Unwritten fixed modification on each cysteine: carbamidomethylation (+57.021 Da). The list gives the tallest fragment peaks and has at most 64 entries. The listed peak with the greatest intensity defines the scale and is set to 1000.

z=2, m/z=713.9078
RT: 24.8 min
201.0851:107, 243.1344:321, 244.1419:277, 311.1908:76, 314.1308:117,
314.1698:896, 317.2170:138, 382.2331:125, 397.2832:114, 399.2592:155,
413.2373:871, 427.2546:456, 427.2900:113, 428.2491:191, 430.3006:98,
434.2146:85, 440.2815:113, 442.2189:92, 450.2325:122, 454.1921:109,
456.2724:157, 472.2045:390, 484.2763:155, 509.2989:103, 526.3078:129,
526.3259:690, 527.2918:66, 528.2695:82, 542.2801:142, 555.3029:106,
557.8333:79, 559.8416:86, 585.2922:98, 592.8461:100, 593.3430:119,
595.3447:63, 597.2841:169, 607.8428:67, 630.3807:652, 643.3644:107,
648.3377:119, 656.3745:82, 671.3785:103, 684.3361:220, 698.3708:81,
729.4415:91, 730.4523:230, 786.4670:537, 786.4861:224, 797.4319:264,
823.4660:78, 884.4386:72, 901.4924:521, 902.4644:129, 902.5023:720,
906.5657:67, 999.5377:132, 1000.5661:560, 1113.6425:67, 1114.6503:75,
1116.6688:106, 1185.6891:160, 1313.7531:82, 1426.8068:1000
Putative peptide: LEALVDGVAEILGK [0.99]
Chemical formula: C64H111N15O21 | Theoretical neutral mass: 1425.8079 Da | Explained intensity: 56% | Bonds covered: 9 of 13 | Species: Akkermansia muciniphila | Measured neutral mass: 1425.801 Da | Residues the ladder does not order: L1-E2, A9-E10, L12-K14
Ion assignments:
| m/z | ion |
|---|---|
| 201.0851 | internal-EA |
| 243.1344 | b2 |
| 314.1698 | b3 |
| 317.2170 | y3 |
| 399.2592 | a4 |
| 413.2373 | internal-EALV |
| 427.2546 | b4 |
| 430.3006 | y4 |
| 526.3259 | b5 |
| 592.8461 | y12^2 |
| 593.3430 | y12^2 13C |
| 630.3807 | y6 |
| 698.3708 | b7 |
| 729.4415 | y7 |
| 786.4670 | y8 |
| 797.4319 | b8 |
| 901.4924 | y9 |
| 1000.5661 | y10 |
| 1113.6425 | y11 |
| 1114.6503 | y11 13C |
| 1426.8068 | precursor |

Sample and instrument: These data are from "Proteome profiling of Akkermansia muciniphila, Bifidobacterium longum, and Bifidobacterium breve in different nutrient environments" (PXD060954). Taxonomy: Akkermansia muciniphila ATCC BAA-835. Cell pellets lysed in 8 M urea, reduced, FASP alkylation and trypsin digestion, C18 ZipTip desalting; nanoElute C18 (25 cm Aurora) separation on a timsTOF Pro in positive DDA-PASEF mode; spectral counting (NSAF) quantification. Sample details: strain: ATCC BAA-835; treatment: monoculture; medium: BHI base medium; material: cell pellet; time: 24 h. The peptides result from digestion with trypsin. Data acquired on timsTOF Pro.